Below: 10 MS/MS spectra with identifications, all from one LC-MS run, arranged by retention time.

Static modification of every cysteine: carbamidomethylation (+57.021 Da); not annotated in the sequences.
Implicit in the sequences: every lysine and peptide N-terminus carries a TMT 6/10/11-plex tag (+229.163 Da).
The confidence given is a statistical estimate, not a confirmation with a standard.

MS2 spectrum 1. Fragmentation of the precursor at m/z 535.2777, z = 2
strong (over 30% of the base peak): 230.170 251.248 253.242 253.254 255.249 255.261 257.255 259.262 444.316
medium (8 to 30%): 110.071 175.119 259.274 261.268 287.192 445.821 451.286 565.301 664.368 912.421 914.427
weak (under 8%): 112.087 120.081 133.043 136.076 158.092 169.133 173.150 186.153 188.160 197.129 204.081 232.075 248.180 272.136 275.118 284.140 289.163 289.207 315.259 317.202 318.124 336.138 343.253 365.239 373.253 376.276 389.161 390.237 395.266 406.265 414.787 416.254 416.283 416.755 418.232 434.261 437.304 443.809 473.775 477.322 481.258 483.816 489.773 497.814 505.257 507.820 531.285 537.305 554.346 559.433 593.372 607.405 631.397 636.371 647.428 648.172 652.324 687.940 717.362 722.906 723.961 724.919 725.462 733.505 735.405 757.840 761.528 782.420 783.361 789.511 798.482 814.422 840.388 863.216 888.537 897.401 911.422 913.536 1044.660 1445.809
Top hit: GMFVACR
Assignment confidence: 0.90
Measured neutral mass: 1068.541 Da
Peak annotations: 112.087 (Imm-R-17), 120.081 (Imm-F), 133.043 (Imm-C(cam)), 158.092 (y1-17), 175.119 (y1), 230.170 (whole tag), 287.192 (b1), 318.124 (y2-17), 389.161 (y3-17), 390.237 (a2), 418.232 (b2), 505.257 (y4), 537.305 (a3), 565.301 (b3), 636.371 (a4), 652.324 (y5), 664.368 (b4), 735.405 (b5), 783.361 (y6)

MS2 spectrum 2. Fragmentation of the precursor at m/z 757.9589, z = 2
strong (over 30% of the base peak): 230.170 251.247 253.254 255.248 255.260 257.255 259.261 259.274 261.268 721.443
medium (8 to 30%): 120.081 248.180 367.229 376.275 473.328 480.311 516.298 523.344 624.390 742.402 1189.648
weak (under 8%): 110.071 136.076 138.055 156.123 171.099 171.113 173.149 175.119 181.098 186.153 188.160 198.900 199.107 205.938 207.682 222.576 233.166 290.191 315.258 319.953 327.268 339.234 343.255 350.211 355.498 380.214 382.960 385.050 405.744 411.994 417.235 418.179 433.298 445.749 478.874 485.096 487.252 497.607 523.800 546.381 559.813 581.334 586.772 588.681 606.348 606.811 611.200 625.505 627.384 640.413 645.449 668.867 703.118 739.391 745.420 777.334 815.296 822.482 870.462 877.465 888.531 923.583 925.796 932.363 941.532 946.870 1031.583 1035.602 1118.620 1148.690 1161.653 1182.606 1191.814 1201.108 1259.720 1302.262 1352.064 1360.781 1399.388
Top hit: HIFDQVIGK
Assignment confidence: 0.90
Measured neutral mass: 1513.903 Da
Peak annotations: 110.071 (Imm-H), 120.081 (Imm-F), 230.170 (whole tag), 339.234 (a1), 367.229 (b1), 376.275 (y1), 433.298 (y2), 480.311 (b2), 546.381 (y3), 627.384 (b3), 645.449 (y4), 742.402 (b4), 870.462 (b5), 888.531 (y6), 1035.602 (y7), 1148.690 (y8)
Probable second peptide in the scan: GKGQSDSAFLTPTFK [z=3] - 523.344 (y2), 624.390 (y3), 721.443 (y4), 1031.583 (b6), 1118.620 (b7), 1189.648 (b8)

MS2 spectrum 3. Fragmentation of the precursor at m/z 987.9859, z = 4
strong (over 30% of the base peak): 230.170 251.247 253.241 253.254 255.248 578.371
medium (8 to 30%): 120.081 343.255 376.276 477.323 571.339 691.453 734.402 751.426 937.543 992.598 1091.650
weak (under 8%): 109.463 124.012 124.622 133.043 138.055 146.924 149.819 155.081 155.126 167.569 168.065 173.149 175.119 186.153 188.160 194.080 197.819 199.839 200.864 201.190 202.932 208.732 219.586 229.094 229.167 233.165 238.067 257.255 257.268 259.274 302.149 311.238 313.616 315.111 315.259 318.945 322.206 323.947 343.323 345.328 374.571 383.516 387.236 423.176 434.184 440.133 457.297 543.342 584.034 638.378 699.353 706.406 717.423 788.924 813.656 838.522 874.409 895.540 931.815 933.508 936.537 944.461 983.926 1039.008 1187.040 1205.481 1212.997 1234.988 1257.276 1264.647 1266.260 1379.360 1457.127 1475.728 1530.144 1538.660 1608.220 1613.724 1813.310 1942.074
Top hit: LNNYKPSWDGSCGRPESCTECPGFITTK
Assignment confidence: 0.99
Measured neutral mass: 3947.914 Da
Peak annotations: 120.081 (Imm-F), 133.043 (Imm-C(cam)), 230.170 (whole tag), 302.149 (int PGF), 315.111 (int CPG), 315.259 (a1), 343.255 (b1), 376.276 (y1), 457.297 (b2), 477.323 (y2), 543.342 (a3), 571.339 (b3), 578.371 (y3), 638.378 (b7^2), 691.453 (y4), 706.406 (a4), 734.402 (b4), 788.924 (b9^2), 838.522 (y5), 895.540 (y6), 992.598 (y7), 1039.008 (b14-17^2), 1091.650 (b5), 1187.040 (y19^2), 1264.647 (y9-17)

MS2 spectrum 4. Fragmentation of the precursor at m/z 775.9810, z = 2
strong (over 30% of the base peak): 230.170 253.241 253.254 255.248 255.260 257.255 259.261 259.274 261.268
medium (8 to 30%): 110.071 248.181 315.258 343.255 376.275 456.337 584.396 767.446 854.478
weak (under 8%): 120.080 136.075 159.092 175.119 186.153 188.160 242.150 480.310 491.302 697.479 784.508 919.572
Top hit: ILQLSYIDK
Assignment confidence: 0.99
Measured neutral mass: 1549.947 Da
Peak annotations: 136.075 (Imm-Y), 230.170 (whole tag), 315.258 (a1), 343.255 (b1), 376.275 (y1), 456.337 (b2), 491.302 (y2), 584.396 (b3), 697.479 (b4), 767.446 (y4), 784.508 (b5), 854.478 (y5)

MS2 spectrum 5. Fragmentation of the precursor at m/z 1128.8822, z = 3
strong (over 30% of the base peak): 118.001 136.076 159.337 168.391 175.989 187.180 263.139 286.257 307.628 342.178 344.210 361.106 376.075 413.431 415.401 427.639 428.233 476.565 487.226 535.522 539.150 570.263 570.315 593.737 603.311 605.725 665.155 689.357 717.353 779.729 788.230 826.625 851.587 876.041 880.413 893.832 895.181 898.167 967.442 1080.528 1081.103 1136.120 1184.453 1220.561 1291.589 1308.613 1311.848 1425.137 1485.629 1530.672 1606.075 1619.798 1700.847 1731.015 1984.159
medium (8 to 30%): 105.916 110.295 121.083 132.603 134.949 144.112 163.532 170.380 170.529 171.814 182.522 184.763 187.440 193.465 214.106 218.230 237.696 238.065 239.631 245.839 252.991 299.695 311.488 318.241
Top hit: NCVNYSLNNPIYVGQQAAFFNYSTSQR
Assignment confidence: 0.90
Measured neutral mass: 3383.625 Da
Peak annotations: 136.076 (Imm-Y), 344.210 (b1), 603.311 (b3), 689.357 (a4), 717.353 (b4), 880.413 (b5), 967.442 (b6), 1080.528 (b7), 1220.561 (y10), 1291.589 (y11), 1308.613 (b9), 1530.672 (y13-17)

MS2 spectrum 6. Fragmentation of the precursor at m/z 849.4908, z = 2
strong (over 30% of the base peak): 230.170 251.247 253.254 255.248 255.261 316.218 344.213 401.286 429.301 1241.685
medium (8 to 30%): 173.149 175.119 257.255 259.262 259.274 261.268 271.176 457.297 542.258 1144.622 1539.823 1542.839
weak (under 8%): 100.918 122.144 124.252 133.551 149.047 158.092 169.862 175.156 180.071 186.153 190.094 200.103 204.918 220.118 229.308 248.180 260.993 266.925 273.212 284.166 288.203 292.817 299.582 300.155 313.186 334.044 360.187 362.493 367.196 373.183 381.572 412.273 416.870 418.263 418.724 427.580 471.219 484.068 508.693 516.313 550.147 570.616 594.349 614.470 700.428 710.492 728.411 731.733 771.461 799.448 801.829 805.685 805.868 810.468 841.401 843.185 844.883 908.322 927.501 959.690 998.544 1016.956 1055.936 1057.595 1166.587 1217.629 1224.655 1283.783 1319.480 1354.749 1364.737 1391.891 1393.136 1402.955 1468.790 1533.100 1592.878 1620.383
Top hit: NIPSSAQALADLLR
Assignment confidence: 0.99
Measured neutral mass: 1696.967 Da
Peak annotations: 158.092 (y1-17), 175.119 (y1), 200.103 (int AQ), 230.170 (whole tag), 271.176 (y2-17), 288.203 (y2), 300.155 (int LAD), 313.186 (int QAL), 316.218 (a1), 344.213 (b1), 401.286 (y3), 429.301 (a2), 457.297 (b2), 471.219 (int PSSAQ), 516.313 (y4), 542.258 (int PSSAQA), 700.428 (y6), 728.411 (b5), 771.461 (y7), 799.448 (b6), 927.501 (b7), 998.544 (b8), 1057.595 (y10), 1144.622 (y11), 1224.655 (y12-17), 1241.685 (y12), 1354.749 (y13)

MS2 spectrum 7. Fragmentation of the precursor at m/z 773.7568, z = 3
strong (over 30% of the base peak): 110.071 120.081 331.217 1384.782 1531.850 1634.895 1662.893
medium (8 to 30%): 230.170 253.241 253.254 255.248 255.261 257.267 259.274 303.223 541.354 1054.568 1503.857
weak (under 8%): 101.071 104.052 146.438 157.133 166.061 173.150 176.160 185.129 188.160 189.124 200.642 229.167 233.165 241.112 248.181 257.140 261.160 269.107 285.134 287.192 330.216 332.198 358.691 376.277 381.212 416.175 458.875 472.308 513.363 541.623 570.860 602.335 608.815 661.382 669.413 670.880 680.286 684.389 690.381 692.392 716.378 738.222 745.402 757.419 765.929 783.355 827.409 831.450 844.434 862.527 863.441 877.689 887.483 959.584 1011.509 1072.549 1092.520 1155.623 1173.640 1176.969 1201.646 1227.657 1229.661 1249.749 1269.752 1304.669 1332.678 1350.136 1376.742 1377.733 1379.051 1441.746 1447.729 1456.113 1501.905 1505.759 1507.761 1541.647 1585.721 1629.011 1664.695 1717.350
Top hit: TPLQNKEDFMHFLAIG
Assignment confidence: 0.99
Measured neutral mass: 2318.249 Da
Peak annotations: 101.071 (Imm-Q), 104.052 (Imm-M), 110.071 (Imm-H), 120.081 (Imm-F), 157.133 (int LA-28), 185.129 (int LA), 189.124 (y2), 230.170 (whole tag), 233.165 (int FL-28), 241.112 (int MH-28), 257.140 (int HF-28), 261.160 (int FL), 269.107 (int MH), 285.134 (int HF), 303.223 (a1), 331.217 (b1), 332.198 (int FLA), 416.175 (int FMH), 472.308 (int NK), 513.363 (a3), 541.354 (b3), 570.860 (b6^2), 602.335 (int KED), 669.413 (b4), 716.378 (int NKED), 757.419 (b9-18^2), 1269.752 (b7), 1384.782 (b8), 1503.857 (a9), 1531.850 (b9), 1634.895 (a10), 1662.893 (b10)

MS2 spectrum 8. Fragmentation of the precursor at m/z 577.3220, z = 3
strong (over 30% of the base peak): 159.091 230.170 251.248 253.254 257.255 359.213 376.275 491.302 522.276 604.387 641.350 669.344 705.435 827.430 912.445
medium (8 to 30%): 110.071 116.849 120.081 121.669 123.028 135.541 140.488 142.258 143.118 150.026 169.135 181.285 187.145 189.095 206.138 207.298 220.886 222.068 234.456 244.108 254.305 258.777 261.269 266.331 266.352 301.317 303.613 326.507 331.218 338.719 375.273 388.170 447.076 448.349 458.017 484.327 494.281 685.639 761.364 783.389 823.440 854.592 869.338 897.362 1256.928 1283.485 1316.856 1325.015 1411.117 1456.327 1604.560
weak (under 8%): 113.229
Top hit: EYFWGITLDK
Assignment confidence: 0.99
Measured neutral mass: 1728.944 Da
Peak annotations: 120.081 (Imm-F), 159.091 (Imm-W), 230.170 (whole tag), 244.108 (int WG), 331.218 (a1), 359.213 (b1), 376.275 (y1), 491.302 (y2), 494.281 (a2), 522.276 (b2), 604.387 (y3), 641.350 (a3), 669.344 (b3), 705.435 (y4), 912.445 (b5)

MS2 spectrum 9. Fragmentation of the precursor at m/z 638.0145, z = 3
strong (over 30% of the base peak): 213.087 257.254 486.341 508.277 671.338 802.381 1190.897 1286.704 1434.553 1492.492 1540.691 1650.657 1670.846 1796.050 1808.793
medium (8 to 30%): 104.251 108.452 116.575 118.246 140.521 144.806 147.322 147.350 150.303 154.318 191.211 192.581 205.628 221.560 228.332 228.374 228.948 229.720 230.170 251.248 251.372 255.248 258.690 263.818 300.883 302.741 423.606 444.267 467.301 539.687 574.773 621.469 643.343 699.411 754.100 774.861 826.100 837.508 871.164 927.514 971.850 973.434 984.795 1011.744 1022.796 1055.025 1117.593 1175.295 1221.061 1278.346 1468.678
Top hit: FMYMIVEAPDIVVR
Assignment confidence: 0.90
Measured neutral mass: 1911.022 Da
Peak annotations: 230.170 (whole tag), 486.341 (y4), 508.277 (b2), 643.343 (a3), 671.338 (b3), 802.381 (b4)

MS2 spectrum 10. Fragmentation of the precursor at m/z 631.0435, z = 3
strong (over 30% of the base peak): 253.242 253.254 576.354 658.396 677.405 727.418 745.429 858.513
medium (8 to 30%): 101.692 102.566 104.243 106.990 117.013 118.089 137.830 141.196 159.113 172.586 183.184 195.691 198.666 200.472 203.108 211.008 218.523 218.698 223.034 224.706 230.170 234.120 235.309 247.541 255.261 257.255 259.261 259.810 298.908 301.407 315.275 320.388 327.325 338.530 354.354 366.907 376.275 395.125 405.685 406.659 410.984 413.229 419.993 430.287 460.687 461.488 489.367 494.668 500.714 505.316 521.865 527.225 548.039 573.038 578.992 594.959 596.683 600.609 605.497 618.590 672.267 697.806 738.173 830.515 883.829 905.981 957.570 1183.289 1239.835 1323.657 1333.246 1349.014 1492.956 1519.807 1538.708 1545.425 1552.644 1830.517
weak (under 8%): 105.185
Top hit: SLLDSLVASVTAEK
Assignment confidence: 0.99
Measured neutral mass: 1890.109 Da
Peak annotations: 230.170 (whole tag), 376.275 (y1), 430.287 (b2), 505.316 (y2), 576.354 (y3), 658.396 (b4), 677.405 (y4), 727.418 (b5-18), 745.429 (b5), 830.515 (a6), 858.513 (b6)

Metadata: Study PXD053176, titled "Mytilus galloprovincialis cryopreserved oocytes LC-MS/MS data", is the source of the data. organism=Mytilus galloprovincialis. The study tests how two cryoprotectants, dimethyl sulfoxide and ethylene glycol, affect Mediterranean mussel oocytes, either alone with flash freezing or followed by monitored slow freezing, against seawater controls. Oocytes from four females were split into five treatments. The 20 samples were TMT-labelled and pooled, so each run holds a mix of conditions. Protein extraction, acetone precipitation, TCEP reduction, iodoacetamide alkylation, trypsin digestion, TMT10plex labelling, multiplexing and pre-fractionation into 8 fractions; LC-ESI-MS/MS on an LTQ Orbitrap Elite. The sample: material: oocytes; multiplexed conditions: seawater control, DMSO 1.5 M, ethylene glycol 1.5 M, each cryoprotectant with flash freezing or monitored slow freezing; fraction: 7. The sample was digested using trypsin. Spectrometer: LTQ Orbitrap Elite.